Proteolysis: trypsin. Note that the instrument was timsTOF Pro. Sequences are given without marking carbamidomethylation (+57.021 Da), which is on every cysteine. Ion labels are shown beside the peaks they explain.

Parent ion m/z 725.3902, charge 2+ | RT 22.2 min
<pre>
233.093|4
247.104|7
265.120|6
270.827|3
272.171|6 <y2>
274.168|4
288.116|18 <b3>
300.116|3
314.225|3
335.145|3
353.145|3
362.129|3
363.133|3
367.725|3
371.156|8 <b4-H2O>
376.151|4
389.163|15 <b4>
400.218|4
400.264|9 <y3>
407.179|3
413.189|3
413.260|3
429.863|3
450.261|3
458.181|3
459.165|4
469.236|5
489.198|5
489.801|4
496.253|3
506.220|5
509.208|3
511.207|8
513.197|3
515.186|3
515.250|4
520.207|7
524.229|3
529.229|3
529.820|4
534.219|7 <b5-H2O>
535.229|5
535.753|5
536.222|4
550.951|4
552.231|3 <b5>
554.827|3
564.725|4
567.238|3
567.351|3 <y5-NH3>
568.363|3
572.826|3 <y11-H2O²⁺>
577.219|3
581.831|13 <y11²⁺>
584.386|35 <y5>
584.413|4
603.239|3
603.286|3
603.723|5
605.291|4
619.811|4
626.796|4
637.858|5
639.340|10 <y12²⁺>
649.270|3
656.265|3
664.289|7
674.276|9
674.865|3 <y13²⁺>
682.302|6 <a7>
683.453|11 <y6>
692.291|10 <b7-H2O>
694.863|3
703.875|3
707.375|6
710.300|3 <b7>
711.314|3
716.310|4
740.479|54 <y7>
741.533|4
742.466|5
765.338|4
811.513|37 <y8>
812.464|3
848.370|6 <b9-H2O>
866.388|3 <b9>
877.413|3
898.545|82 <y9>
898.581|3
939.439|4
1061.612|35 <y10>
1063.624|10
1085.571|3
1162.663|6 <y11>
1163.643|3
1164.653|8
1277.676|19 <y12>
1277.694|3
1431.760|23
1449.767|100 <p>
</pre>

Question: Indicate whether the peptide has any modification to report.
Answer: Negative.

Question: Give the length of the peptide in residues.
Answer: Peptide length = 14 residues.

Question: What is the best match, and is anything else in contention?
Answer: TADTYSAGVAIKPR [0.99]

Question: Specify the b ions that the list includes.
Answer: b3, b4, b5, b7 and b9.